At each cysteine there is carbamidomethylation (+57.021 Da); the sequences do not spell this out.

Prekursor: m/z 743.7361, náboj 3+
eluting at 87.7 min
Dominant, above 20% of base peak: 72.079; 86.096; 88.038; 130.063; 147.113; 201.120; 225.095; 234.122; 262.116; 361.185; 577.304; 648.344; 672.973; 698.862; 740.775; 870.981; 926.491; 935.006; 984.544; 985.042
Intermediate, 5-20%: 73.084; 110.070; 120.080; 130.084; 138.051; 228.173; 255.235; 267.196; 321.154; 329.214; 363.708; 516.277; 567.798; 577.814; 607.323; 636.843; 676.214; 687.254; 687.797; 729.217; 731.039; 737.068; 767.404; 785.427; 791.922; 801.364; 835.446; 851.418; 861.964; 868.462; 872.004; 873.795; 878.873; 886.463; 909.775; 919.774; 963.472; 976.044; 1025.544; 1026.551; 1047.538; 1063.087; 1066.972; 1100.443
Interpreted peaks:
| m/z | ion |
|---|---|
| 147.113 | y1 |
| 567.798 | y10(2+) |
| 835.446 | y15(2+) |
| 870.981 | y16(2+) |
| 935.006 | y17(2+) |
| 984.544 | y18(2+) |
| 262.116 | b2 |
| 361.185 | b3 |
| 130.084 | y1-17 |
| 785.427 | y7-18 |
| 926.491 | y17-17(2+) |
| 976.044 | y18-17(2+) |
| 861.964 | b16-17(2+) |
| 234.122 | a2 |
| 72.079 | immonium V |
| 86.096 | immonium L/I |
| 88.038 | immonium D |
| 110.070 | immonium H |
| 120.080 | immonium F |
| 985.042 | y18(2+) 13C |
Proposed sequence: NFVQATAILHPSFVTLDDIK (0.90)
Modified residues: none
Error: +1.1 ppm
Bond coverage: 6 of 19
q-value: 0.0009
Protein: Dienelactone hydrolase domain-containing protein (L484_010046, W9RU12)
Residues: 168-187
Measured neutral mass: 2228.186 Da
Residues whose order the peaks leave open: N1-F2, T6-H10, P11-I19

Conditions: Taxonomy: Morus alba. Experimental condition: material: suspension culture cells; extract: total protein, phenol extraction, tryptic digest; time: 72 h. The digestion used trypsin. How were the spectra acquired? On 6550 iFunnel Q-TOF LC/MS, using CID.